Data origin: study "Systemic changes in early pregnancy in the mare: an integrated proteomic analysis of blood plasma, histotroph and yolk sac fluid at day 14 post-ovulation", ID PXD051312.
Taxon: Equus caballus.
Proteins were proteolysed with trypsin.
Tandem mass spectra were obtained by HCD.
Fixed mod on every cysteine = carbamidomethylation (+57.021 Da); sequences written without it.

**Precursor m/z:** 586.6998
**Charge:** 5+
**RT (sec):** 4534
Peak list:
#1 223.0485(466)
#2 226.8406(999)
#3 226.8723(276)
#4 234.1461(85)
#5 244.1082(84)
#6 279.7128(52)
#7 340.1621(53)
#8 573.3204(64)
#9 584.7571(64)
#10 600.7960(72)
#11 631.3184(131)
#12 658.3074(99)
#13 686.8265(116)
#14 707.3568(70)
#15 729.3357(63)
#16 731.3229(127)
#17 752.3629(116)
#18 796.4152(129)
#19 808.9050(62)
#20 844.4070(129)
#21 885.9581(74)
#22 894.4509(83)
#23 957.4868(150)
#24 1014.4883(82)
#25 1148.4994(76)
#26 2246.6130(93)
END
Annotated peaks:
- y2 +SK, 234.1461
- y7, 796.4152
- y11 2+, 631.3184
- y13 2+ +NQ, 752.3629
- y14 2+ +L, 808.9050
- b7, 731.3229
- b8 +L, 844.4070
- b9 +I, 957.4868
- b11 2+ +WG, 600.7960
- y12-NH3 2+, 686.8265
Rank 1: SVDGKEDLIWGLLNQAQEHFGTEKSK
Confidence: 0.90
PTMs: none
Monoisotopic mass: 2928.4618 Da
Mass error: +0.3 ppm
Explained intensity: 29%
Cleavages seen: 9 of 25
Measured neutral mass: 2928.463 Da
Order not fixed by the main ion series: S1-D7, W10-G11, N14-Q15, A16-H19, F20-K24, S25-K26